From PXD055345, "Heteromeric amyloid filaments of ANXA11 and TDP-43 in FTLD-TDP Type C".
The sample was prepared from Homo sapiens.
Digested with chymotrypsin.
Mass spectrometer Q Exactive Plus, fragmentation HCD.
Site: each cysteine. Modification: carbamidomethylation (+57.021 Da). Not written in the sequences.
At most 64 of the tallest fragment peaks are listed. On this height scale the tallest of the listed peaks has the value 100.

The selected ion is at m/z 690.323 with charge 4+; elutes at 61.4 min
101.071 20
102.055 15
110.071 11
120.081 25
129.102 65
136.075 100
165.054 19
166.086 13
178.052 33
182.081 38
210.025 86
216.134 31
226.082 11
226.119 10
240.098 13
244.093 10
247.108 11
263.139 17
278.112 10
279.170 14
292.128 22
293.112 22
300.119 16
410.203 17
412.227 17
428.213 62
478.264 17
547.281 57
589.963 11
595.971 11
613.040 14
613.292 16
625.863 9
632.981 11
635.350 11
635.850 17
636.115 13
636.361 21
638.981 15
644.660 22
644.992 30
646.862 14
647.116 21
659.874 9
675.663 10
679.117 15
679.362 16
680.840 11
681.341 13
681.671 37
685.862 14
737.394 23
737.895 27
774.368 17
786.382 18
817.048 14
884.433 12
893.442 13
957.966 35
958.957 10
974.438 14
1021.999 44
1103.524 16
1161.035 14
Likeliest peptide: SKECPIDRSGRVADLTEQYNEQY
Posterior probability: 90%
Formula: C115H180N34O43S; Calculated mass: 2757.2664 Da; Matched intensity: 33%; Bond coverage: 8 of 22; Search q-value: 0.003; Protein: RNA-binding protein 4 (RBM4, Q9BWF3); Residues: 172-194; Protein's organism: Homo sapiens
Explained peaks:
182.08: y1+ +Y
216.13: b2+ +SK
786.38: b14++
893.44: b16++ +LT
595.97: b16+++
957.97: b17++ +E
638.98: b17+++
1022.00: b18++ +Q
681.67: b18+++
1103.52: b19++ +Y
817.05: b21+++ +NE
292.13: y2-H2O+
293.11: y2-NH3+
884.43: b16-H2O++
101.07: Q immonium
102.06: E immonium
136.08: Y immonium